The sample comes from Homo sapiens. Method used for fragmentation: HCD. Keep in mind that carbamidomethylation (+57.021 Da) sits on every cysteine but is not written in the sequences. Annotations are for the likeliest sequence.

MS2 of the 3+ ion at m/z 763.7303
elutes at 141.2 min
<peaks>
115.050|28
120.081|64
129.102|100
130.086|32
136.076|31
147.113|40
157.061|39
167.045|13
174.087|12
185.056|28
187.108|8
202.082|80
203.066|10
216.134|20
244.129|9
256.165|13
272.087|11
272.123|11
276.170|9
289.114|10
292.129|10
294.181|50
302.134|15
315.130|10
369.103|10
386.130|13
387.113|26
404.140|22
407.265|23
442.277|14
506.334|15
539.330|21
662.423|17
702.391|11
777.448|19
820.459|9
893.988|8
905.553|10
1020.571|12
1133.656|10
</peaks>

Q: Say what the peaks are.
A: 147.113 [y1 +K] | 294.181 [y2 +F] | 407.265 [y3 +L] | 506.334 [y4 +V] | 662.423 [y6 +GV] | 777.448 [y7 +D] | 905.553 [y8 +K] | 1020.571 [y9 +D] | 1133.656 [y10 +L] | 820.459 [y14^2+] | 893.988 [y15^2+ +F] | 202.082 [b2 +SN] | 289.114 [b3 +S] | 404.140 [b4 +D] | 129.102 [y1-H2O] | 130.086 [y1-NH3] | 276.170 [y2-H2O] | 185.056 [b2-NH3] | 272.087 [b3-NH3] | 386.130 [b4-H2O] | 387.113 [b4-NH3] | 174.087 [a2] | 203.066 [internal-SD] | 216.134 [internal-SK] | 244.129 [internal-DK] | 256.165 [internal-GVV] | 272.123 [internal-DGV] | 292.129 [internal-YQ] | 302.134 [internal-SDV] | 120.081 [F immonium] | 136.076 [Y immonium]

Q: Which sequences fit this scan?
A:
  SNSDVFSKYQLDKDGVVLFK: 99%

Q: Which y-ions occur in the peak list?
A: y1, y2, y3, y4, y6, y7, y8, y9, y10, y14 and y15.

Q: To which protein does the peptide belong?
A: Protein disulfide-isomerase (P4HB, P07237), residues 188 to 207.

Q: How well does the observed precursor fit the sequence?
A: The theoretical m/z is 763.7302, which gives an error of +0.1 ppm.